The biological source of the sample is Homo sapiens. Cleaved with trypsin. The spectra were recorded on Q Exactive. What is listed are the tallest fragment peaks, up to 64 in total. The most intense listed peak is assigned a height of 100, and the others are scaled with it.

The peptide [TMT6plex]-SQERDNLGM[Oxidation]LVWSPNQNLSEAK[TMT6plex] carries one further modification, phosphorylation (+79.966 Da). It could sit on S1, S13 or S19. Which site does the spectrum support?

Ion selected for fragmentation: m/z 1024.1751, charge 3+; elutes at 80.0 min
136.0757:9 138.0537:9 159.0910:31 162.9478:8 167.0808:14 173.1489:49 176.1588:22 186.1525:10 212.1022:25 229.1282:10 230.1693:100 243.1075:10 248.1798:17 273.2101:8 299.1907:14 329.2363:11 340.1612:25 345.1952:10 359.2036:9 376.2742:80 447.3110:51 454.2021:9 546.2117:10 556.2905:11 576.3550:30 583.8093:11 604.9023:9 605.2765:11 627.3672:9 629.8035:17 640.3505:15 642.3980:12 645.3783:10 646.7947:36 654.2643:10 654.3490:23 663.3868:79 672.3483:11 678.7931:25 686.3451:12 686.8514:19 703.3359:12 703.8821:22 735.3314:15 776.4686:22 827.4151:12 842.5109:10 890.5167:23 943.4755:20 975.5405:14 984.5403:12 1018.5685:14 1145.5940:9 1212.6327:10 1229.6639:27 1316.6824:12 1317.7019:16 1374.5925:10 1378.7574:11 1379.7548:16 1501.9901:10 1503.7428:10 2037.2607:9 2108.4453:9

The modification resides on S1; written in full, [TMT6plex]-S[Phospho]QERDNLGM[Oxidation]LVWSPNQNLSEAK[TMT6plex]. b9++ at 678.7931, b10++ at 735.3314 and y10 at 1316.6824 can be explained by S1 but not by S13. What is seen for y4 at 663.3868, b9++ at 678.7931 and y9 at 1229.6639 fits S1 and does not fit S19.

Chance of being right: 0.99
Peaks accounted for: 376.2742 is y1, 447.3110 is y2, 576.3550 is y3, 663.3868 is y4, 776.4686 is y5, 890.5167 is y6, 1018.5685 is y7, 1229.6639 is y9, 1316.6824 is y10, 654.2643 is b3, 605.2765 is b8++, 678.7931 is b9++, 735.3314 is b10++, 645.3783 is y4-H2O, 1212.6327 is y9-NH3, 556.2905 is b3-H3PO4, 827.4151 is b5-H3PO4, 454.2021 is b5-H2O++, 629.8035 is b9-H3PO4++, 686.3451 is b10-H3PO4++, 212.1022 is internal-PN, 243.1075 is internal-NQ, 340.1612 is internal-PNQ, 159.0910 is imm(W), 230.1693 is intact tag, 686.8514 is b10-H3PO4++ M+1